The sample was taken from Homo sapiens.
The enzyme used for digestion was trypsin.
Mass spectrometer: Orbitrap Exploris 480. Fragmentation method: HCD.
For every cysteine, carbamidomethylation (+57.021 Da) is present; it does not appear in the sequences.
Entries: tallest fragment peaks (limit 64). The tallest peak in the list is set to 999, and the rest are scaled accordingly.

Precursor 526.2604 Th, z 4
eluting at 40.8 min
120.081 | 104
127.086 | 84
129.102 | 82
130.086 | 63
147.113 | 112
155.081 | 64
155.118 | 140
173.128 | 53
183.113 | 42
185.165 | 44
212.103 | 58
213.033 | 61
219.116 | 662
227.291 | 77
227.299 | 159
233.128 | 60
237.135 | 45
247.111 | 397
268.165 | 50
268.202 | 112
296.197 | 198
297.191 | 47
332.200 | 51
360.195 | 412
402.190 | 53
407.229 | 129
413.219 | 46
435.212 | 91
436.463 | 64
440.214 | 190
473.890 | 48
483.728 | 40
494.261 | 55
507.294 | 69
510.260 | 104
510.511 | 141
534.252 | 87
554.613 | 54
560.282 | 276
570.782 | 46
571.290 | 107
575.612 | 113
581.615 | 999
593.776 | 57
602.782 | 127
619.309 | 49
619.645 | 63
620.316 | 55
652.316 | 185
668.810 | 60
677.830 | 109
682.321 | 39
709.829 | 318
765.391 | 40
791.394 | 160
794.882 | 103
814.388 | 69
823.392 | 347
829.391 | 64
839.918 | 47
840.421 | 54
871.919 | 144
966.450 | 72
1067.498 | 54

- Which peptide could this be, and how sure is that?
  M[Oxidation]VIPGGIDVHTHFQM[Oxidation]PYK
ID confidence: very strong

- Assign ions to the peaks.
  y15+++ = 581.615; a2 = 219.116; b3 = 360.195; b2 = 247.111; y14++ = 823.392; y11++ = 709.829; b3-CH4SO = 296.197; int. PGGID = 440.214; y10++ = 652.316; y14-CH4SO++ = 791.394; y15++ = 871.919; precursor-CH4SO++++ isotope = 510.511; y3 = 407.229; y9++ = 602.782; y1 = 147.113; y11-CH4SO++ = 677.830; b6 = 571.290; immonium F = 120.081; precursor-CH4SO++++ = 510.260; y13++ = 794.882; y10+++ = 435.212; y8++ = 534.252; int. PG-CO = 127.086; y1-H2O = 129.102; y7 = 966.450; b6-CH4SO = 507.294; y14-H2O++ = 814.388; y15++++ = 436.463; int. PG = 155.081; y6 = 829.391; y1-NH3 = 130.086; y16+++ isotope = 619.645; int. PGG = 212.103; y9-H2O++ = 593.776; y10-CH4SO++ = 620.316; y15-CH4SO++ isotope = 840.421; y8 = 1067.498; y9+++ = 402.190; a3 = 332.200; int. IPG = 268.165; y16+++ = 619.309; y15-CH4SO++ = 839.918; y9-CH4SO++ = 570.782; int. VH = 237.135; b2-CH4SO = 183.113; y6-CH4SO = 765.391; y7++ = 483.728; y5 = 682.321